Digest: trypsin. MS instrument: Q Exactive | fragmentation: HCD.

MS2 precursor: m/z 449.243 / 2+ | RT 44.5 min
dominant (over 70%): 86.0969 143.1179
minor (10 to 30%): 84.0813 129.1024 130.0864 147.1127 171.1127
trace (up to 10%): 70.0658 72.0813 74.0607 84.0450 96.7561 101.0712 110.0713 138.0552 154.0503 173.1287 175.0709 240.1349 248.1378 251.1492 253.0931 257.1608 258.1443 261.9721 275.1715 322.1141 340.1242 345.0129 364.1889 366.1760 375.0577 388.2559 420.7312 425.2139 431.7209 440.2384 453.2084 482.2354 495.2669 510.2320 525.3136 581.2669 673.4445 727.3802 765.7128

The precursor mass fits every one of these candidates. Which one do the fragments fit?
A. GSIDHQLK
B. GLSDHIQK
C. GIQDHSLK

GLSDHIQK, option B. Matched b and y ions stand at 6 for A, 10 for B and 5 for C.

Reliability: almost certain
Explained peaks: a2 = 143.12 | L/I immonium = 86.10 | y1-H2O = 129.10 | K-NH3 immonium = 84.08 | y1 = 147.11 | b2 = 171.11 | y1-NH3 = 130.09 | y6++ = 364.19 | SDH internal = 340.12 | H immonium = 110.07 | b3 = 258.14 | LSDH internal = 453.21 | y6 = 727.38 | y3 = 388.26 | y7++ = 420.73 | y4 = 525.31 | y2-H2O = 257.16 | y2 = 275.17 | b5 = 510.23 | precursor-H2O++ = 440.24 | Q-NH3 immonium = 84.05 | SDH-H2O internal = 322.11 | HI internal = 251.15 | DHI internal = 366.18 | DH internal = 253.09 | b3-H2O = 240.13 | Q immonium = 101.07 | a5 = 482.24